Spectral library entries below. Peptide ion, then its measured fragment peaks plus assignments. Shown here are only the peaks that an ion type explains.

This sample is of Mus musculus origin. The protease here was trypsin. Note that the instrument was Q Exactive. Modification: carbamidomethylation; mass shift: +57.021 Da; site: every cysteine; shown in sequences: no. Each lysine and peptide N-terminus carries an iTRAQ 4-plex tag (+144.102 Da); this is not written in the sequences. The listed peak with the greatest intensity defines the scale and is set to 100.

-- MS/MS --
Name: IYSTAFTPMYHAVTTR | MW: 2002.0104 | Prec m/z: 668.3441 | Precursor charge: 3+
n | m/z (Th) | RelativeIntensity | assignment
1 | 110.071 | 41 | H immonium
2 | 120.081 | 82 | F immonium
3 | 136.076 | 36 | Y immonium
4 | 145.108 | 41 | tag ion
5 | 175.119 | 41 | y1
6 | 201.106 | 25 | int(PM-CO)
7 | 209.103 | 18 | int(HA)
8 | 229.101 | 23 | int(PM)
9 | 230.198 | 17 | a1
10 | 258.193 | 34 | b1
11 | 301.130 | 18 | int(YH)
12 | 342.693 | 37 | y6++
13 | 377.214 | 18 | y3
14 | 421.257 | 22 | b2
15 | 476.283 | 36 | y4
16 | 490.278 | 23 | b3-H2O
17 | 508.289 | 21 | b3
18 | 538.272 | 19 | y9++
19 | 547.321 | 100 | y5
20 | 591.327 | 65 | b4-H2O
21 | 600.260 | 15 | int(PMYHA)
22 | 609.337 | 32 | b4
23 | 662.364 | 85 | b5-H2O
24 | 680.374 | 66 | b5
25 | 684.379 | 85 | y6
26 | 827.443 | 27 | b6
27 | 847.442 | 63 | y7
28 | 910.481 | 27 | b7-H2O
29 | 928.491 | 14 | b7
30 | 978.483 | 33 | y8
31 | 1075.535 | 97 | y9
Certainty: confident

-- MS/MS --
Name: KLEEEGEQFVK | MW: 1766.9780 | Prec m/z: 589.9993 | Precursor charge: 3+
n | m/z (Th) | RelativeIntensity | assignment
1 | 101.071 | 7 | Q immonium
2 | 102.055 | 9 | E immonium
3 | 120.081 | 14 | F immonium
4 | 145.109 | 17 | tag ion
5 | 187.072 | 7 | int(EG)
6 | 209.156 | 9 | b1++
7 | 291.215 | 100 | y1
8 | 330.220 | 35 | b3++
9 | 390.284 | 58 | y2
10 | 394.742 | 35 | b4++
11 | 417.306 | 7 | b1
12 | 459.263 | 27 | b5++
13 | 487.774 | 37 | b6++
14 | 530.391 | 6 | b2
15 | 537.352 | 40 | y3
16 | 552.296 | 24 | b7++
17 | 616.325 | 14 | b8++
18 | 648.385 | 28 | y4-NH3
19 | 659.434 | 16 | b3
20 | 665.412 | 8 | y4
21 | 788.477 | 16 | b4
22 | 851.476 | 7 | y6
23 | 917.520 | 11 | b5
24 | 974.542 | 12 | b6
25 | 1075.589 | 7 | a7
26 | 1103.585 | 13 | b7
Certainty: confident

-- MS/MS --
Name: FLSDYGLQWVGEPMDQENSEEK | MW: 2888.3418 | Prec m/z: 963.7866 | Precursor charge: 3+
n | m/z (Th) | RelativeIntensity | assignment
1 | 120.081 | 17 | F immonium
2 | 136.076 | 23 | Y immonium
3 | 145.108 | 30 | tag ion
4 | 159.092 | 100 | W immonium
5 | 291.215 | 76 | y1
6 | 292.177 | 19 | b1
7 | 344.128 | 13 | int(PMD)
8 | 402.246 | 17 | y2-H2O
9 | 405.262 | 13 | b2
10 | 420.257 | 16 | y2
11 | 607.321 | 57 | b4
12 | 636.329 | 12 | y4
13 | 742.389 | 11 | a5
14 | 750.374 | 20 | y5
15 | 770.385 | 18 | b5
16 | 827.406 | 81 | b6
17 | 879.415 | 12 | y6
18 | 912.493 | 11 | a7
19 | 940.489 | 28 | b7
20 | 1068.548 | 31 | b8
21 | 1122.503 | 11 | y8
22 | 1350.596 | 11 | y10
Certainty: confident

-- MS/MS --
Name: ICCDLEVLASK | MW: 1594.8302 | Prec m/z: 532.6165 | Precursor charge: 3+
n | m/z (Th) | RelativeIntensity | assignment
1 | 102.055 | 5 | E immonium
2 | 145.109 | 19 | tag ion
3 | 258.193 | 4 | b1
4 | 276.065 | 5 | int(CD)
5 | 291.215 | 100 | y1
6 | 378.248 | 35 | y2
7 | 418.224 | 6 | b2
8 | 431.273 | 5 | y3-H2O
9 | 449.285 | 42 | y3
10 | 562.369 | 20 | y4
11 | 661.436 | 6 | y5
12 | 693.283 | 39 | b4
13 | 806.371 | 28 | b5
14 | 935.410 | 45 | b6
15 | 1034.477 | 8 | b7
Certainty: confident

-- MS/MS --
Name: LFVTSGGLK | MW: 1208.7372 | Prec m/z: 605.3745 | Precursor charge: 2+
n | m/z (Th) | RelativeIntensity | assignment
1 | 120.081 | 6 | F immonium
2 | 145.108 | 50 | tag ion
3 | 230.198 | 16 | a1
4 | 258.193 | 32 | b1
5 | 291.215 | 100 | y1
6 | 404.300 | 14 | y2
7 | 405.262 | 29 | b2
8 | 461.321 | 16 | y3
9 | 476.336 | 11 | a3
10 | 504.331 | 21 | b3
11 | 518.342 | 31 | y4
12 | 587.367 | 12 | b4-H2O
13 | 688.412 | 7 | y6-H2O
14 | 706.423 | 64 | y6
15 | 805.492 | 32 | y7
16 | 952.560 | 37 | y8
Certainty: confident